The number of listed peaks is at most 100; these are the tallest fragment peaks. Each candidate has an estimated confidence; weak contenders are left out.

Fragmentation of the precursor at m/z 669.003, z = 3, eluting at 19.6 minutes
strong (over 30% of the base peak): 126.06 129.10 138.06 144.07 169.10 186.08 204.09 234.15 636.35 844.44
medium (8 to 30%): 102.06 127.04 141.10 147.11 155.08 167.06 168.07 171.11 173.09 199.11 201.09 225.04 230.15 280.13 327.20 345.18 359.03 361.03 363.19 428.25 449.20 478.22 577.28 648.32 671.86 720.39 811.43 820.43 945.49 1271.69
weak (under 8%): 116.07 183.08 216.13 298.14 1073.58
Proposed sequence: EAPAPTKTPVAVDESK, carrying O-linked sugar of composition HexNAc1Hex1 (+365.132 Da) at an undetermined site
Estimated probability: 90%
Measured neutral mass: 2003.987 Da
Peaks accounted for:
102.06  a1
129.10  y1-18
138.06  ox HexNAc fragment
141.10  int. AP-28
144.07  ox HexNAc fragment
147.11  y1
168.07  ox HexNAc-2H2O
169.10  int. AP
171.11  int. VA
173.09  a2
183.08  b2-18
186.08  ox HexNAc-H2O
199.11  int. PT
201.09  b2
204.09  ox HexNAc
216.13  y2-18
230.15  int. TK
234.15  y2
280.13  b3-18
298.14  b3
327.20  int. PTK
345.18  y3-18
363.19  y3
428.25  int. PTKT
478.22  y4
577.28  y5
636.35  y12^2+
648.32  y6
671.86  y13^2+
720.39  y14^2+
820.43  Y0^2+
844.44  y8
945.49  y9
1073.58  y10
1271.69  y12

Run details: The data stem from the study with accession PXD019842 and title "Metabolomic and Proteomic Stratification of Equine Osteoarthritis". The analysed material came from Equus caballus. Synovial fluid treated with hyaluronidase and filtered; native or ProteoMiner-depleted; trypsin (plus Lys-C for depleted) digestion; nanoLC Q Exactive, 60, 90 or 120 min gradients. Proteins were cut into peptides with trypsin. Tandem mass spectra were obtained on Q Exactive.